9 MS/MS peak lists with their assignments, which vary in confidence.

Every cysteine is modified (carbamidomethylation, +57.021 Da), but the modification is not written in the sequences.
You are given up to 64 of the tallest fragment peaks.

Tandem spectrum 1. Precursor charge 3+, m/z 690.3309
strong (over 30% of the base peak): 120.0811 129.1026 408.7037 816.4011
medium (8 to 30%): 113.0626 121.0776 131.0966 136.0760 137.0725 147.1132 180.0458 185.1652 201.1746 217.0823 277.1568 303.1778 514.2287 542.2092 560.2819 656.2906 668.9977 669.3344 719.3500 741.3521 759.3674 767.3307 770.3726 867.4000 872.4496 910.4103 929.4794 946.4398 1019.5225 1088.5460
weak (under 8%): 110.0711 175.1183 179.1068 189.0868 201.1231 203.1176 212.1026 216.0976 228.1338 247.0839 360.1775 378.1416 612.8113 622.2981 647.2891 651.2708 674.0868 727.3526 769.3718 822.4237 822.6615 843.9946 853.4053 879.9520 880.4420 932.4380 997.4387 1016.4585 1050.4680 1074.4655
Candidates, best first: unknown

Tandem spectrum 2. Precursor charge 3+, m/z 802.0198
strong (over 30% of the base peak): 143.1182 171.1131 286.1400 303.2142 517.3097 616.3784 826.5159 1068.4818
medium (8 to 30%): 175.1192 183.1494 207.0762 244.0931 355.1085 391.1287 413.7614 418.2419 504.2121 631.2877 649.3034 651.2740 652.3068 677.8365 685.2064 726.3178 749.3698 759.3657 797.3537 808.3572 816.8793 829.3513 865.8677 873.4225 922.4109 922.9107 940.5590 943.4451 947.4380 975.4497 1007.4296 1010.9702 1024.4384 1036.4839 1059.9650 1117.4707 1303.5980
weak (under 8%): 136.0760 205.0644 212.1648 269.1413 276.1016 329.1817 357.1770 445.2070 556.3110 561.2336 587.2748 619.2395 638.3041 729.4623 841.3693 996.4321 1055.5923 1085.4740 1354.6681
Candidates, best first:
- AVDAGM(ox)LDYDS(ph)DDNPIVVDKR (99%)
Precursor error: +3.1 ppm
Backbone bonds with an ion: 15 of 20
Fragment matches:
m/z 143.12: a2
m/z 303.21: y2
m/z 286.14: b3
m/z 171.11: b2
m/z 616.38: y5
m/z 826.52: y7
m/z 517.31: y4
m/z 1068.48: y19-H3PO4++
m/z 418.24: y3
m/z 1117.47: y19++
m/z 759.37: y13-H3PO4++
m/z 975.45: y17-H3PO4++
m/z 873.42: y15-H3PO4++
m/z 816.88: y14-H3PO4++
m/z 413.76: y7++
m/z 1024.44: y17++
m/z 940.56: y8
m/z 391.13: int(DAGM(ox))
m/z 922.91: y15++ 13C
m/z 175.12: y1
m/z 1010.97: y18-H3PO4++
m/z 865.87: y14++
m/z 1059.97: y18++
m/z 808.36: y13++
m/z 922.41: y15++
m/z 244.09: int(DAG)
m/z 677.84: y12-H3PO4++
m/z 729.46: y6
m/z 1085.47: y19-CH4SO++
m/z 357.18: b4
m/z 1055.59: y9
m/z 1354.67: y12-H3PO4
m/z 205.06: int(GM(ox))
m/z 136.08: immonium Y
m/z 329.18: a4
m/z 276.10: int(AGM(ox))
m/z 561.23: b6

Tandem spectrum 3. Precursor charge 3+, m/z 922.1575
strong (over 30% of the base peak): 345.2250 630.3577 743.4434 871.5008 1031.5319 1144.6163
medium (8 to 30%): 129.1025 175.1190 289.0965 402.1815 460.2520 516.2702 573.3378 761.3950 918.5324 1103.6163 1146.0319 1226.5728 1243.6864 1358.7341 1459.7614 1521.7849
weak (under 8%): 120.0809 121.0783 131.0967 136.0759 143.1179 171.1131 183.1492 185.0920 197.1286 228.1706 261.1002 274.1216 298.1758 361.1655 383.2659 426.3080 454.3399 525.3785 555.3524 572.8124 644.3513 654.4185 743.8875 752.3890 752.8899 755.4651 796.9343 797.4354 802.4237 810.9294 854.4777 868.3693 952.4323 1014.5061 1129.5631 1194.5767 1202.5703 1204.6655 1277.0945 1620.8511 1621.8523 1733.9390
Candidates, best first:
- VKLLAETYGQTTTDVLCQIGLDGLR (99%)
Precursor error: +1.1 ppm
Backbone bonds with an ion: 19 of 24
Fragment matches:
m/z 630.36: y6
m/z 1031.53: y9
m/z 1144.62: y10
m/z 743.44: y7
m/z 871.50: y8
m/z 345.23: y3
m/z 761.40: b14++
m/z 460.25: y4
m/z 573.34: y5
m/z 1103.62: b10
m/z 1243.69: y11
m/z 289.10: int(CQ)
m/z 1521.78: b14
m/z 918.53: b8
m/z 402.18: int(LCQ)
m/z 175.12: y1
m/z 1459.76: y13
m/z 516.27: y9++
m/z 136.08: immonium Y
m/z 854.48: y8-NH3
m/z 654.42: b6
m/z 1621.85: b15 13C
m/z 752.89: b14-H2O++ 13C
m/z 1204.67: b11
m/z 1620.85: b15
m/z 1733.94: b16
m/z 228.17: b2
m/z 755.47: b7
m/z 525.38: b5
m/z 1014.51: y9-NH3
m/z 752.39: b14-H2O++
m/z 454.34: b4
m/z 810.93: b15++
m/z 802.42: b15-NH3++
m/z 274.12: int(LC)
m/z 261.10: int(CQ-CO)
m/z 171.11: int(IG)
m/z 572.81: y10++
m/z 644.35: b12-H2O++
m/z 426.31: int(KLLA)
m/z 143.12: int(IG-CO)

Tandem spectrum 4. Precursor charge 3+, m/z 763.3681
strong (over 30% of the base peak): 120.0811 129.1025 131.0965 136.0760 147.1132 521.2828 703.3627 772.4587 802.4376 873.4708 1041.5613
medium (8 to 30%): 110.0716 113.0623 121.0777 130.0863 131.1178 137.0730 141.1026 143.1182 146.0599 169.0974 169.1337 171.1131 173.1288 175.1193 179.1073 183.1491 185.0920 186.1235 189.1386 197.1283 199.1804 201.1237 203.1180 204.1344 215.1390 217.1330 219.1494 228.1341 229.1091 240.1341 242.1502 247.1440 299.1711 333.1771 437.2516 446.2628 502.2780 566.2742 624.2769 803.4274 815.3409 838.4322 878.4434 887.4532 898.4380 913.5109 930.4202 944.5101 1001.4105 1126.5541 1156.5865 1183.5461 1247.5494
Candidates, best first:
- VFKGM(ox)FGM(ox)TTDPAAVQELEGK (99%)
Precursor error: -1.7 ppm
Backbone bonds with an ion: 12 of 20
Fragment matches:
m/z 1041.56: y10
m/z 129.10: y1-H2O
m/z 521.28: y10++
m/z 873.47: y8
m/z 703.36: y6
m/z 120.08: immonium F
m/z 147.11: y1
m/z 802.44: y7
m/z 240.13: int(PAA)
m/z 1156.59: y11
m/z 944.51: y9
m/z 1247.55: b11
m/z 1183.55: b11-CH4SO
m/z 219.15: a2
m/z 242.15: int(AAV)
m/z 204.13: y2
m/z 299.17: int(AVQ)
m/z 446.26: y4
m/z 624.28: b11++
m/z 130.09: y1-NH3
m/z 803.43: y7 13C
m/z 333.18: y3
m/z 247.14: b2
m/z 930.42: b8
m/z 186.12: y2-H2O

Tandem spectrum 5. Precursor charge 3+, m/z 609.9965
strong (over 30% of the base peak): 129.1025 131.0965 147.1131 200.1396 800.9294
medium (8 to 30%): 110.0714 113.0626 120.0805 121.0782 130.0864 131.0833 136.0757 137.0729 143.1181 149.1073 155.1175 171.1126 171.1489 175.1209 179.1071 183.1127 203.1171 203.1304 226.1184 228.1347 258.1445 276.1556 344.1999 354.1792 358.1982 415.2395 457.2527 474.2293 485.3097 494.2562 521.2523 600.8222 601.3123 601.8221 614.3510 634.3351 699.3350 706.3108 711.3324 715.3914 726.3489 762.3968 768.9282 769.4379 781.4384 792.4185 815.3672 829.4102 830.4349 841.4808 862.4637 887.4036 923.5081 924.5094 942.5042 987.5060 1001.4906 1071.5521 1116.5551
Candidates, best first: no confident match

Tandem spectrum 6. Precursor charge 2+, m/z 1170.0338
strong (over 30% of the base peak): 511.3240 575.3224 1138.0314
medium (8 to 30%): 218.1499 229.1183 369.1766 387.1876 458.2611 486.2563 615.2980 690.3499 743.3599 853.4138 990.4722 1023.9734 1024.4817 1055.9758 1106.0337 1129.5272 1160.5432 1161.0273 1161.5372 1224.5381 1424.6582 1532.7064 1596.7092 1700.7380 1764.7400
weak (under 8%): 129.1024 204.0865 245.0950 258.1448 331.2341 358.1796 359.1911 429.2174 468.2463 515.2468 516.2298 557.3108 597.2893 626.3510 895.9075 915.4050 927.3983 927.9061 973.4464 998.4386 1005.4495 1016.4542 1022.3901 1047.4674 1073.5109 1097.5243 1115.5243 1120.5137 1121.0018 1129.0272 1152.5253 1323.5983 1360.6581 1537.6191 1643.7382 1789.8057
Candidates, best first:
- VETGVEQGDTVSM(ox)HYDPM(ox)IAK (99%)
Precursor error: +3.1 ppm
Backbone bonds with an ion: 15 of 20
Fragment matches:
m/z 575.32: y5
m/z 1138.03: parent-CH4SO++
m/z 511.32: y5-CH4SO
m/z 387.19: b4
m/z 1764.74: b16
m/z 1161.54: parent-H2O++ 13C
m/z 1224.54: y10
m/z 486.26: b5
m/z 1160.54: y10-CH4SO
m/z 1055.98: y19++
m/z 1024.48: y19-CH4SO++ 13C
m/z 690.35: y6
m/z 369.18: b4-H2O
m/z 229.12: b2
m/z 990.47: y8
m/z 1700.74: b16-CH4SO
m/z 1532.71: y14-CH4SO
m/z 615.30: b6
m/z 458.26: a5
m/z 853.41: y7
m/z 1424.66: y12
m/z 1023.97: y19-CH4SO++
m/z 1161.03: parent-H2O++
m/z 218.15: y2
m/z 1596.71: y14
m/z 743.36: b7
m/z 1360.66: y12-CH4SO
m/z 927.91: y16++ 13C
m/z 331.23: y3
m/z 1005.45: y18++
m/z 915.41: b9
m/z 258.14: int(TGV)
m/z 927.40: y16++
m/z 1016.45: b10
m/z 1073.51: y9-CH4SO
m/z 998.44: b10-H2O
m/z 597.29: b6-H2O
m/z 973.45: y8-NH3
m/z 1115.52: b11
m/z 429.22: int(PM(ox)IA)
m/z 1323.60: y11
m/z 129.10: y1-H2O
m/z 1047.47: y19-NH3++
m/z 245.10: int(PM(ox))
m/z 358.18: int(PM(ox)I)
m/z 1789.81: y16-CH4SO
m/z 359.19: a4
m/z 468.25: b5-H2O
m/z 626.35: y6-CH4SO

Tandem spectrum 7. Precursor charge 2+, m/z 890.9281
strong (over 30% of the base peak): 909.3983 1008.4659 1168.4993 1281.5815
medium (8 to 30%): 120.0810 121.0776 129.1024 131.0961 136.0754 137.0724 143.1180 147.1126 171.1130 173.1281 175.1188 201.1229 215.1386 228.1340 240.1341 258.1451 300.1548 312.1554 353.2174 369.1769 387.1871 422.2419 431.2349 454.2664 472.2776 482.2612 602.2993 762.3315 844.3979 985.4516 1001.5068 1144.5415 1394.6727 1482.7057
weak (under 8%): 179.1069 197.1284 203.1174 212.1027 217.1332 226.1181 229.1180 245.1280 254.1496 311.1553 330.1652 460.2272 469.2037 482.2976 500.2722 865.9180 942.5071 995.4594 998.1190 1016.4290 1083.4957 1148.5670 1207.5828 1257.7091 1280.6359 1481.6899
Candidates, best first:
- GIESLICVFCGNQQR (99%)
Precursor error: +1.1 ppm
Backbone bonds with an ion: 11 of 14
Fragment matches:
m/z 1168.50: y9
m/z 909.40: y7
m/z 1281.58: y10
m/z 1008.47: y8
m/z 171.11: b2
m/z 762.33: y6
m/z 120.08: immonium F
m/z 143.12: a2
m/z 602.30: y5
m/z 482.26: b5-H2O
m/z 387.19: b4
m/z 369.18: b4-H2O
m/z 201.12: int(SL)
m/z 173.13: int(SL-CO)
m/z 175.12: y1
m/z 472.28: a5
m/z 300.15: b3
m/z 1001.51: b9-H2O
m/z 431.23: y3
m/z 1394.67: y11
m/z 1482.71: y12 13C
m/z 312.16: int(IES-H2O)
m/z 1481.69: y12
m/z 500.27: b5
m/z 330.17: int(IES)

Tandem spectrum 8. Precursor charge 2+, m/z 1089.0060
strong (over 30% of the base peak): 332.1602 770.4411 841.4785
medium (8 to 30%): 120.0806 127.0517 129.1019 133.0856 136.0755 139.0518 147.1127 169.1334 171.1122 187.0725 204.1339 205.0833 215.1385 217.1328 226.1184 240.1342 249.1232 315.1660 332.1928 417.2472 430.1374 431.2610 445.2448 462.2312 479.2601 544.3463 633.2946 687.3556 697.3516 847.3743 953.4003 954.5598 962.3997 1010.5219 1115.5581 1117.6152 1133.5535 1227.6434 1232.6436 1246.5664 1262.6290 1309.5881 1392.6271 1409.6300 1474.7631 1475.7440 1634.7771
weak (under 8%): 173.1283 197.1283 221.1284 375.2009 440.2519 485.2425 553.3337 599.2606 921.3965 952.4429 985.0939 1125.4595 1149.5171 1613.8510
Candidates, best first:
- TFT(ph)ICGNADYLAPEIVQGK (85%)
- T(ph)FTICGNADYLAPEIVQGK (15%)
Positional isomers that this scan does not fully resolve.
Precursor error: +2.9 ppm
Backbone bonds with an ion: 14 of 18
Fragment matches under the best match:
m/z 770.44: y7
m/z 841.48: y8
m/z 332.16: b3-H3PO4
m/z 431.26: y4
m/z 1634.78: y15
m/z 332.19: y3
m/z 962.40: b9-H3PO4
m/z 1474.76: y14
m/z 954.56: y9
m/z 1309.59: b12-H3PO4
m/z 1117.62: y10
m/z 187.07: int(AD)
m/z 445.24: b4-H3PO4
m/z 204.13: y2
m/z 120.08: immonium F
m/z 1232.64: y11
m/z 129.10: y1-H2O
m/z 136.08: immonium Y
m/z 430.14: b3
m/z 847.37: b8-H3PO4
m/z 544.35: y5
m/z 249.12: b2
m/z 315.17: y3-NH3
m/z 147.11: y1
m/z 1475.74: y14 13C
m/z 221.13: a2
m/z 1125.46: b10-H3PO4

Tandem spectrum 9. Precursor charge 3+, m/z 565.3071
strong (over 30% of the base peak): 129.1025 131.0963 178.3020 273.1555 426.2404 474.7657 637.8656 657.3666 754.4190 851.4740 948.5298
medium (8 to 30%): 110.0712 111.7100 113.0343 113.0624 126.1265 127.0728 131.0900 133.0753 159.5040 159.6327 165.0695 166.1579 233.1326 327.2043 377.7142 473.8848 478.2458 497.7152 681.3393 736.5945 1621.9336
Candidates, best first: none found

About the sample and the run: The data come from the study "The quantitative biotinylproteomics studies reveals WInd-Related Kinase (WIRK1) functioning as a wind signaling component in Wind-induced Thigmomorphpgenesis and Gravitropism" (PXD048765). Sample: Arabidopsis thaliana. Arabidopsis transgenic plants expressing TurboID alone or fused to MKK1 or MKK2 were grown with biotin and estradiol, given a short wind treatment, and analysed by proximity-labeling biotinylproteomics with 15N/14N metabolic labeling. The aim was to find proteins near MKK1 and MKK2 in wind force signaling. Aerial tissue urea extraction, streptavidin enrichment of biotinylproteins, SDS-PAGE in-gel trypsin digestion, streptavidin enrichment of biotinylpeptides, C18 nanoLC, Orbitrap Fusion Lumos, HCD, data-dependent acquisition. The spectra were recorded on Orbitrap Fusion Lumos.